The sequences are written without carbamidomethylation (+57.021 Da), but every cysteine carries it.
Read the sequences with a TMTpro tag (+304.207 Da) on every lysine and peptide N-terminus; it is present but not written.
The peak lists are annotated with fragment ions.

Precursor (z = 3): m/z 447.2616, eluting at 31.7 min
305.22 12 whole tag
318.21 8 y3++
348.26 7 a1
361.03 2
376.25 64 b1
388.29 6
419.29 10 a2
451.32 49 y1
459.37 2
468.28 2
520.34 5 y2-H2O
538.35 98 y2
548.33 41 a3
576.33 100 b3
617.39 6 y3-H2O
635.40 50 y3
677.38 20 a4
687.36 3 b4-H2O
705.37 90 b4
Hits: {"AAEEPSK": "99%"}
Modifications: only the fixed ones; Chemical formula: C46[13C]14H100N10[15N]4O19; Precursor error: -0.8 ppm; Share of listed intensity explained: 98%; Backbone bonds with an ion: 5 of 6; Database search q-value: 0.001; Protein: Myristoylated alanine-rich C-kinase substrate (MARCKS, P29966); Location: 257-263; Protein's organism: Homo sapiens; Precursor neutral mass: 1338.763 Da; Residues whose order the peaks leave open: A2-E3

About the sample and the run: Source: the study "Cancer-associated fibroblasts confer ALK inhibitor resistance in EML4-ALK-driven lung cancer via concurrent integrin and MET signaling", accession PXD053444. The specimen is from Homo sapiens. Conditions of this sample: run type: fraction series; extract: whole proteome (no phospho-enrichment); tmt channels: vehicle (DMSO) or ALK inhibitor (AL1), monoculture or coculture with fibroblasts, 4 replicates each; fraction: 08. The peptides result from digestion with trypsin. Acquired on Q Exactive.